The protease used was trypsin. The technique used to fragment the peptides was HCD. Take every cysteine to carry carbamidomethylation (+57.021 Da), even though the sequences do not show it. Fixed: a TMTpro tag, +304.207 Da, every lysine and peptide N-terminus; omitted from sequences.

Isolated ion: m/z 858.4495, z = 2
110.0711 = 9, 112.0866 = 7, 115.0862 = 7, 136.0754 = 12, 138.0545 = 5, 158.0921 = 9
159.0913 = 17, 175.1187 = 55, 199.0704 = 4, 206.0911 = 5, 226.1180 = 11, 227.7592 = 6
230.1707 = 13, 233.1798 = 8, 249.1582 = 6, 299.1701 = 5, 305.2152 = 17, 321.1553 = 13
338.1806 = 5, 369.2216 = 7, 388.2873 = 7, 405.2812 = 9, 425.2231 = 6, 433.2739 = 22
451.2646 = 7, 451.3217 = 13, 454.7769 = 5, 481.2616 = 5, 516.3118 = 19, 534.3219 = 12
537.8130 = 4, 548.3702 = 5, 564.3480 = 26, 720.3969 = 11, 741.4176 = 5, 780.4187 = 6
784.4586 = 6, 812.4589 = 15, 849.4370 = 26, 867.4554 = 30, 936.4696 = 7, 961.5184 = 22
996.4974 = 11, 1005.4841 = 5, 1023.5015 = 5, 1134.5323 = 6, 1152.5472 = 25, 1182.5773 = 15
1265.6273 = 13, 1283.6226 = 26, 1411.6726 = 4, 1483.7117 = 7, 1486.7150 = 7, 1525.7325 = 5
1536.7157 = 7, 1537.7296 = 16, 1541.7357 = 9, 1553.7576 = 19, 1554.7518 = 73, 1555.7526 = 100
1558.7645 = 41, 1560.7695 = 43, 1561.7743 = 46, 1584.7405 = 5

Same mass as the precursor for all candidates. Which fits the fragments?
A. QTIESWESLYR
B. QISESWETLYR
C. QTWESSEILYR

Candidate C. Matching the b and y ions to the spectrum gives 8 for A, 6 for B and 17 for C.

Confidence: secure
Explained peaks: {"y(1)": 175.1187, "y(2)": 338.1806, "y(3)": 451.2646, "y(4)": 564.3480, "y(6)": 780.4187, "y(7)": 867.4554, "y(8)": 996.4974, "y(9)": 1182.5773, "y(10)": 1283.6226, "b(1)": 433.2739, "b(2)": 534.3219, "b(3)": 720.3969, "b(4)": 849.4370, "b(5)": 936.4696, "b(6)": 1023.5015, "b(7)": 1152.5472, "b(8)": 1265.6273, "y(1)-NH3": 158.0921, "y(2)-NH3": 321.1553, "y(7)-H2O++": 425.2231, "b(2)-H2O": 516.3118, "b(6)-H2O": 1005.4841, "b(7)-H2O": 1134.5323, "a(1)": 405.2812, "immonium R-NH3": 112.0866, "immonium Y": 136.0754, "immonium W": 159.0913, "intact tag": 305.2152}